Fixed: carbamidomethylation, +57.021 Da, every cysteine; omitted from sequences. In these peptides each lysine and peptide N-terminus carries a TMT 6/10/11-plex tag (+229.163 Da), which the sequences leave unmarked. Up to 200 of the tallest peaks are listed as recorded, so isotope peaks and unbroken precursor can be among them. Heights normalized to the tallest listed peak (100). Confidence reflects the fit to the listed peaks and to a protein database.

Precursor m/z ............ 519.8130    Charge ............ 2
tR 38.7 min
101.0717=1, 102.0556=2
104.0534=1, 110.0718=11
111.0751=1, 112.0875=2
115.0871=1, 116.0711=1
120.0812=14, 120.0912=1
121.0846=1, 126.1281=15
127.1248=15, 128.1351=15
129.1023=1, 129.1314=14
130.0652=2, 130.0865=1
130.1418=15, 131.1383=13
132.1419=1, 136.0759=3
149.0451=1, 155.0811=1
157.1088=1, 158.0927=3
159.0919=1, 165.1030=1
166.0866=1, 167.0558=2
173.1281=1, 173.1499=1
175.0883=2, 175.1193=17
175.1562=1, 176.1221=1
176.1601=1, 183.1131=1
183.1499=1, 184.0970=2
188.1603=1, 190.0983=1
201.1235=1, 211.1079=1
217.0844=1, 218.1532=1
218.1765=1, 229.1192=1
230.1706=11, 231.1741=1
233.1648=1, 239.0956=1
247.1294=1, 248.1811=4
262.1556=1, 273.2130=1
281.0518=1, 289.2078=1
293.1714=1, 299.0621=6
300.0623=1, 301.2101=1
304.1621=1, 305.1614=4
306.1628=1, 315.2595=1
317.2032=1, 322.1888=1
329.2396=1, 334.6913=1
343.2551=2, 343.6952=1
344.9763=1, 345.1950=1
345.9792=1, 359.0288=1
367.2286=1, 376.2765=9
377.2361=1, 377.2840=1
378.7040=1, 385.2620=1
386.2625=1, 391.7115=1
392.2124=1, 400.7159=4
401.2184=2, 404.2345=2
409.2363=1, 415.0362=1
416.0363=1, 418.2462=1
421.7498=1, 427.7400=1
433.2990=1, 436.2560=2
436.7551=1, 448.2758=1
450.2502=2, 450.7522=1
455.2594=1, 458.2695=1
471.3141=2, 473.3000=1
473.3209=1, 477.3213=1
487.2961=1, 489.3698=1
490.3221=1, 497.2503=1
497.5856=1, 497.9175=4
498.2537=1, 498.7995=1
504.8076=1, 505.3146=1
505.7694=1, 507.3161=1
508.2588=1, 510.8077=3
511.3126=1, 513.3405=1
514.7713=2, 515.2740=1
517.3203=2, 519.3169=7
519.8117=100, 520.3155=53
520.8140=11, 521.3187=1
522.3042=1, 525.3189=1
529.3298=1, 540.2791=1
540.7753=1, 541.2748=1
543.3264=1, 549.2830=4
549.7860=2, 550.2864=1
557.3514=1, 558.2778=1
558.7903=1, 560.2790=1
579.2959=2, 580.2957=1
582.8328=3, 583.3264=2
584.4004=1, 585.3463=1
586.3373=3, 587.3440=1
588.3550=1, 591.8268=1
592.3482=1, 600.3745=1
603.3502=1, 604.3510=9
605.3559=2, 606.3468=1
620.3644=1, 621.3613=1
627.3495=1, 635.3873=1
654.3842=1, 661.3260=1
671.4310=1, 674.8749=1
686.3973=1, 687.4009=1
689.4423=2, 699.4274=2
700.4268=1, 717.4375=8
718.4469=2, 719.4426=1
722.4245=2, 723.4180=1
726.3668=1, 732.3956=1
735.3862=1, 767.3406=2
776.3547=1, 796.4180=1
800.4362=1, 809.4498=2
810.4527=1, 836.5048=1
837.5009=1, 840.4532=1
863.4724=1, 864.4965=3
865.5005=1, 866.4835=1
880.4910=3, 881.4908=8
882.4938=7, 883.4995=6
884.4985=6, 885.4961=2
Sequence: SSLSLFR (very strong, 99%)
PTMs: only the fixed ones
Share of listed intensity explained: 63%
Cleavages seen: 6 of 6
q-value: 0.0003
Protein match: Laminin subunit alpha 3 (Lama3, A0A1B0GWM3)
Position in protein: 776-782
Observed mass: 1037.611 Da
Order taken from the database: none
Explained peaks:
y1: 175.12
y2: 322.19
y4: 522.30
y5: 635.39
y6: 722.42
b1: 317.20
b2: 404.23
b3: 517.32
b4: 604.35
b5: 717.44
b6: 864.50
y1-H2O: 157.11
y1-NH3: 158.09
y2-NH3: 305.16
y3-NH3: 418.25
b4-H2O: 586.34
b5-H2O: 699.43
a1: 289.21
a5: 689.44
a6: 836.50
prec-H2O^2+: 510.81
prec^2+: 519.81
imm. R-NH3: 112.09
imm. F: 120.08
tag ion: 230.17
reporter ion: 126.13
reporter ion: 127.12
reporter ion: 128.14
reporter ion: 129.13
reporter ion: 130.14
reporter ion: 131.14
imm. F isotope: 121.08
reporter ion isotope: 132.14
y1 isotope: 176.12
tag ion isotope: 231.17
y2-NH3 isotope: 306.16
prec-H2O^2+ isotope: 511.31
prec^2+ isotope: 520.32
prec^2+ 2nd isotope: 520.81
prec^2+ 3rd isotope: 521.32
b4-H2O isotope: 587.34
b4 isotope: 605.36
b5-H2O isotope: 700.43
b5 isotope: 718.45
a6 isotope: 837.50
b6 isotope: 865.50

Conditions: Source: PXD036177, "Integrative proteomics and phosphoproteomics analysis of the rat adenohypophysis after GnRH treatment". The biological material was derived from Rattus norvegicus. Conditions of this sample: material: adenohypophysis; multiplexed conditions: negative control and GnRH (gonadorelin) treated. enzyme=trypsin. Precursors were fragmented using HCD; instrument: Q Exactive HF.